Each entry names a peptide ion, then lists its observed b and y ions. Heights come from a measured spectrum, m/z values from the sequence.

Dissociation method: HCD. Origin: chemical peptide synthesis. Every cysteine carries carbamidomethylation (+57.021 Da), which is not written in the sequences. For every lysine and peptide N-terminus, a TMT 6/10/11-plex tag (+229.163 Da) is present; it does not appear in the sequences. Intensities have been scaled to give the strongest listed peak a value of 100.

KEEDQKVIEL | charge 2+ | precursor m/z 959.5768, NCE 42
132.102 1 y1
544.803 3 b5²⁺
587.428 44 b1
716.471 26 b2
723.432 83 b6²⁺
772.966 32 b7²⁺
829.508 12 b8²⁺
830.555 8 y5
845.513 22 b3
894.030 7 b9²⁺
958.613 14 y6
960.540 100 b4
1073.640 4 y7
1088.599 18 b5
1202.683 3 y8
1331.726 3 y9

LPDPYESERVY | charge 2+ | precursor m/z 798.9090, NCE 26
343.254 53 b1
437.251 5 y3
440.307 1 b2
521.746 2 y8²⁺
555.334 100 b3
627.786 2 y10²⁺
653.325 8 y5
658.838 10 b9²⁺
708.372 6 b10²⁺
782.368 1 y6
815.450 3 b5
944.493 6 b6
1031.525 1 b7
1042.484 98 y8
1157.511 1 y9
1160.567 3 b8
1254.564 37 y10

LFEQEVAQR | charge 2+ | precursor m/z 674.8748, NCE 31
175.119 58 y1
303.178 5 y2
343.254 59 b1
374.215 15 y3
473.283 51 y4
490.323 24 b2
602.326 9 y5
619.365 40 b3
730.384 36 y6
747.424 23 b4
859.427 30 y7
876.466 90 b5
975.535 57 b6
1006.495 100 y8
1046.572 45 b7
1174.631 41 b8

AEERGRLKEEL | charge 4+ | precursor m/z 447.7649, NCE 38
132.102 18 y1
301.207 35 b1
310.177 4 b6³⁺
358.200 7 b4²⁺
410.589 20 y8³⁺
430.250 100 b2
453.603 93 y9³⁺
496.617 3 y10³⁺
508.819 2 y6²⁺
509.972 1 b9³⁺
521.304 7 b7²⁺
537.329 21 y7²⁺
559.292 10 b3
747.445 2 y4
860.529 2 y5

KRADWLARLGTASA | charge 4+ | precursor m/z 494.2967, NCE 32
177.087 28 y2
248.515 1 b2³⁺
310.536 100 b4³⁺
372.268 1 b2²⁺
372.562 2 b5³⁺
410.257 2 b6³⁺
465.300 30 b4²⁺
485.970 3 b8³⁺
542.672 2 b10³⁺
558.340 1 b5²⁺
576.354 29 b11³⁺
600.033 52 b12³⁺
629.044 31 b13³⁺
746.416 2 y8
1045.579 9 y10

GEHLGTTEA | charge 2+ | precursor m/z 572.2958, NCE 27
219.098 9 y2
320.145 7 y3
362.203 8 b5²⁺
412.727 19 b6²⁺
463.251 29 b7²⁺
527.772 100 b8²⁺
553.293 25 b3
591.298 7 y6
666.377 24 b4
723.399 14 b5
824.446 10 b6

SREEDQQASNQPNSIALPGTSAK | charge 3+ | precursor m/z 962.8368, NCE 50
317.202 17 b1
366.198 12 b4²⁺
376.276 68 y1
423.711 100 b5²⁺
447.313 37 y2
473.303 18 b2
487.741 25 b6²⁺
534.345 34 y3
551.770 32 b7²⁺
587.289 12 b8²⁺
602.346 9 b3
635.393 17 y4
687.826 16 b10²⁺
692.414 32 y5
731.389 25 b4
789.467 51 y6
846.415 99 b5
957.461 31 b15²⁺
974.474 19 b6
1102.533 12 b7
1374.645 16 b10

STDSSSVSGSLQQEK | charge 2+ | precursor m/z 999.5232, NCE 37
317.202 28 b1
376.276 68 y1
418.250 14 b2
505.318 32 y2
533.277 100 b3
620.309 17 b4
633.377 47 y3
707.341 19 b5
761.435 25 y4
794.373 40 b6
874.520 10 y5
893.441 27 b7
961.552 7 y6
980.473 13 b8
1018.573 20 y7
1037.495 8 b9
1105.605 38 y8
1124.527 22 b10
1204.673 11 y9
1237.611 11 b11
1291.706 8 y10
1365.670 18 b12
1378.738 6 y11
1465.770 20 y12
1493.728 7 b13
1622.771 6 b14

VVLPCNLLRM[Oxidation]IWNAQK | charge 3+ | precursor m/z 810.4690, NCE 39
329.239 88 b1
376.276 41 y1
428.307 88 b2
504.334 18 y2
541.391 100 b3
575.371 24 y3
647.897 18 b9²⁺
689.414 29 y4
798.474 6 b5
875.494 24 y5
912.517 18 b6
945.008 6 y13²⁺
988.578 6 y6
1025.602 6 b7
1051.084 6 y15²⁺
1138.686 12 b8

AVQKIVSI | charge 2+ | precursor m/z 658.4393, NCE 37
219.134 4 y2
301.207 32 b1
400.276 23 b2
443.300 56 b4²⁺
499.842 100 b5²⁺
528.334 17 b3
549.376 97 b6²⁺
592.892 40 b7²⁺
788.544 7 y5
885.592 2 b4
916.603 8 y6
998.676 2 b5
1015.671 9 y7

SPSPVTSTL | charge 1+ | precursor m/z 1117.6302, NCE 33
233.150 5 y2
317.202 94 b1
414.255 5 b2
421.229 6 y4
501.287 100 b3
598.340 5 b4
617.350 44 y6
697.408 73 b5
704.383 4 y7
798.456 42 b6
801.435 39 y8
885.488 30 b7
986.536 21 b8

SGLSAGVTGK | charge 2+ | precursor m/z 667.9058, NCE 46
317.202 45 b1
374.224 100 b2
376.276 40 y1
433.297 51 y2
487.308 64 b3
534.345 60 y3
574.340 72 b4
633.413 13 y4
645.377 40 b5
690.435 26 y5
702.398 90 b6
761.472 16 y6
801.467 21 b7
848.504 19 y7
902.514 7 b8
1018.609 5 y9